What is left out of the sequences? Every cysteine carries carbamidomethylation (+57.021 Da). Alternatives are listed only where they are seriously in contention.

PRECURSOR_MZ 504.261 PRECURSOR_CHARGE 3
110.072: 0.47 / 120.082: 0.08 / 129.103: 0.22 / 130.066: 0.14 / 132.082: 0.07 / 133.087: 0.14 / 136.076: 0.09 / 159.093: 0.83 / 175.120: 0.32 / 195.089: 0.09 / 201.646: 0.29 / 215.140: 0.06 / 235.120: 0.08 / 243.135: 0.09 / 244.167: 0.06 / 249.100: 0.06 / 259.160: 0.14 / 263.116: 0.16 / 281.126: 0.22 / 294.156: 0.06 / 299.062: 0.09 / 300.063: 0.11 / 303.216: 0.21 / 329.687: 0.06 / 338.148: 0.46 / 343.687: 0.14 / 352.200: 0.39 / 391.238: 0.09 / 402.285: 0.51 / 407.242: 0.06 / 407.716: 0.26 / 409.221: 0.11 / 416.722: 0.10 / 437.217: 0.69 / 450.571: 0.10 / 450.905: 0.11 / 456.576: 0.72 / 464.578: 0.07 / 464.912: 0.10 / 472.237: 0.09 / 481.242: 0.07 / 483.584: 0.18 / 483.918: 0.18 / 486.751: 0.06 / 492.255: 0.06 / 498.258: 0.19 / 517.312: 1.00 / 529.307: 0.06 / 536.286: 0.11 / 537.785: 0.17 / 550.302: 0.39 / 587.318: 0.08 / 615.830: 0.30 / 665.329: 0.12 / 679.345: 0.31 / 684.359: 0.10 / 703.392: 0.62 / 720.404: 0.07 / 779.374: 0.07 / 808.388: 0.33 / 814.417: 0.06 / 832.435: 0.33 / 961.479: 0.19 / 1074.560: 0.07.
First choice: [Acetyl]-THGVLEEWDVKR (confident, 99%)
Molecular formula: C67H103N19O21
Monoisotopic mass: 1509.7576 Da
Explained intensity: 80%
Backbone bonds with an ion: 11 of 11
Taxon: Homo sapiens
Residues whose order the peaks leave open: none
Fragment matches: {"175.120": "y1", "303.216": "y2", "402.285": "y3", "201.646": "y3²⁺", "517.312": "y4", "259.160": "y4²⁺", "703.392": "y5", "352.200": "y5²⁺", "832.435": "y6", "416.722": "y6²⁺", "961.479": "y7", "481.242": "y7²⁺", "1074.560": "y8", "537.785": "y8²⁺", "587.318": "y9²⁺", "615.830": "y10²⁺", "684.359": "y11²⁺", "456.576": "y11³⁺", "281.126": "b2", "338.148": "b3", "437.217": "b4", "550.302": "b5", "679.345": "b6", "808.388": "b7", "343.687": "y5-NH3²⁺", "407.716": "y6-H2O²⁺", "472.237": "y7-H2O²⁺", "263.116": "b2-H2O", "409.221": "a4", "498.258": "prec-H2O³⁺", "195.089": "int(HG)", "215.140": "int(LE-CO)", "243.135": "int(LE)", "294.156": "int(HGV)", "407.242": "int(HGVL)", "110.072": "Imm-H", "159.093": "Imm-W"}

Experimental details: Source organism: Homo sapiens. Fragmentation: HCD.